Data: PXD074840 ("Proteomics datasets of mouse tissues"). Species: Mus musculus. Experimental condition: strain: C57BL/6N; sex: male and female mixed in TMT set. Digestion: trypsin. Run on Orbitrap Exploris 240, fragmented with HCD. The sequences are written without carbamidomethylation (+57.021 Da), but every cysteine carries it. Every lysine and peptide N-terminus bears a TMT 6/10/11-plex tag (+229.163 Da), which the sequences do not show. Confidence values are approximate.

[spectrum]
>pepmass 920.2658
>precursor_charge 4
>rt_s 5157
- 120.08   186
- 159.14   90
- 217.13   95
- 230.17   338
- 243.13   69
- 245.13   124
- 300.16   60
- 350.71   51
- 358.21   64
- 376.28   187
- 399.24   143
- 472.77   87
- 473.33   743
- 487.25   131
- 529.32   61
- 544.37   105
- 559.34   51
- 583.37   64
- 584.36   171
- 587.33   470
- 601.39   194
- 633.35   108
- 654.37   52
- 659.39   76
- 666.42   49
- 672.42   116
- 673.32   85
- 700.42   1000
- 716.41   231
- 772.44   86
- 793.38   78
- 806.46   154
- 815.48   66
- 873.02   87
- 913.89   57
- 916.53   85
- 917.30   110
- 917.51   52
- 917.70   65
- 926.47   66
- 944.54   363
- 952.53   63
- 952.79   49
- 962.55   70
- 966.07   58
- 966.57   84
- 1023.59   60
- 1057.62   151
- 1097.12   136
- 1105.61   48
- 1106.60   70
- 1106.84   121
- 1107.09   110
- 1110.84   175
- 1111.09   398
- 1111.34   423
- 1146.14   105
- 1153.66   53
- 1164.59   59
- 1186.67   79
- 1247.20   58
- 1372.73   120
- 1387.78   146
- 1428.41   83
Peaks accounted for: y1+ +K = 376.28, y2+ +P = 473.33, y3+ +Q = 601.39, y4+ +D = 716.41, y5+ +V = 815.48, y6+ +F = 962.55, y11+ = 1387.78, y12++ +K = 873.02, y14++ +SV = 966.07, y15++ +D = 1023.59, y16++ +F = 1097.12, y17++ +I = 1153.66, b4+ = 587.33, b5+ +L = 700.42, b7+ +PF = 944.54, b8+ +L = 1057.62, b9+ +E = 1186.67, b11+ +GE = 1372.73, b17++ = 1146.14, y3-H2O+ = 583.37, y3-NH3+ = 584.36, y5-H2O++ = 399.24, y6-H2O++ = 472.77, a4+ = 559.34, a5+ = 672.42, internal-PF-CO = 217.13, internal-LE = 243.13, internal-PF = 245.13, internal-LEG = 300.16, internal-LPF = 358.21, internal-PFLE = 487.25, internal-SVK = 544.37, internal-DSVK = 659.39, internal-PFLEGE = 673.32, F immonium = 120.08, cleaved tag = 230.17, y14++ isotope = 966.57
Hits:
- TAGQLPFLEGEIFDSVKPGLSAFVDQPK 0.99
Error: +0.4 ppm | Matched intensity: 69% | Cleavages seen: 17 of 27 | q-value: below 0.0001 | Protein: Ectonucleoside triphosphate diphosphohydrolase 5 (Entpd5, Q9WUZ9) | Position in protein: 70-97 | Protein's organism: Mus musculus | Observed mass: 3677.034 Da | Residues the ladder does not order: T1-Q4, P6-F7, G10-E11, S15-V16, P18-A22